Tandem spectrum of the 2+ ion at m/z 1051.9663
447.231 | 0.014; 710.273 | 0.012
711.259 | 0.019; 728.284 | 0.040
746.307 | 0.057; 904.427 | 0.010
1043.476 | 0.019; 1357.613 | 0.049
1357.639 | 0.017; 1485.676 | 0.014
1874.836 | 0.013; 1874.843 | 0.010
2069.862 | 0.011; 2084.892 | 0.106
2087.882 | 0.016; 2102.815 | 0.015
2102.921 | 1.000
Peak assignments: 447.231 = y4, 904.427 = y8, 1357.613 = y12, 1485.676 = y13, 1874.836 = y17, 746.307 = b7, 2102.921 = precursor
Sequence: NNTSNSQPQNNSNQQQSGR (90%)
Monoisotopic mass: 2101.9121 Da
Mass error: +2.8 ppm
Matched intensity: 81%
Bonds covered: 5 of 18
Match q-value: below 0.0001
Protein match: Translation initiation factor IF-2 (D1632_09330, A0A3M7LAM7)
Residues the ladder does not order: T3-S6, P8-N11, S12-Q15, Q16-R19

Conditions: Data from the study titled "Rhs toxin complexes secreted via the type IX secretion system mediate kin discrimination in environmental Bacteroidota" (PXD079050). Origin (species): Chryseobacterium nematophagum. Conditions of this sample: material: culture supernatant (secreted proteins); genotype: wild type; time: overnight culture; extract: TCA precipitation. Digestion enzyme: trypsin. Tandem mass spectra were obtained on timsTOF HT.